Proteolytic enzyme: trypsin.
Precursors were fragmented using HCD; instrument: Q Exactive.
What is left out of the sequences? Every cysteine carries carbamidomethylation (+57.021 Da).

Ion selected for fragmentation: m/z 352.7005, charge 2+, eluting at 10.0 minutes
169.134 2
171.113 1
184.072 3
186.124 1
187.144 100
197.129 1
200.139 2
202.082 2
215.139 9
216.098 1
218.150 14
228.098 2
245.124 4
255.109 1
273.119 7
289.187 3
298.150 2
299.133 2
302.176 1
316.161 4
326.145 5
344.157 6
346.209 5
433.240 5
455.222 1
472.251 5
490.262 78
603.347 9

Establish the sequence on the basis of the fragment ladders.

The precursor at m/z 352.7005 with charge 2+ has a neutral mass of 703.386 Da.

The y series goes from the C-terminus, and its starting value is water plus a proton (19.018):
y2 218.150: +199.132 = a gap that may be A + K (this step gives no order)
y3 289.187: +71.037 = A
y4 346.209: +57.022 = G
y5 433.240: +87.031 = S
y6 490.262: +57.022 = G
y7 603.347: +113.085 = L/I
What remains between the final y ion and the whole peptide (MH+)? 101.05 = T

Reading, N- to C-terminus: TLGSGA<199.132> (unresolved stretches are given as masses). Read L as L or I.

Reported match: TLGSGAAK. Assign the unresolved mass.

Gap 199.132 -> AK (199.132)
Calculated mass 703.386 Da; observed 703.386 Da.

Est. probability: 99%
Matched peaks:
  218.150 y2
  289.187 y3
  346.209 y4
  433.240 y5
  490.262 y6
  603.347 y7
  302.176 y7(2+)
  215.139 b2
  200.139 y2-H2O
  472.251 y6-H2O
  197.129 b2-H2O
  187.144 a2
  171.113 int(LG)
  184.072 int(GSG-H2O)
  202.082 int(GSG)
  216.098 int(SGA)
  273.119 int(GSGA)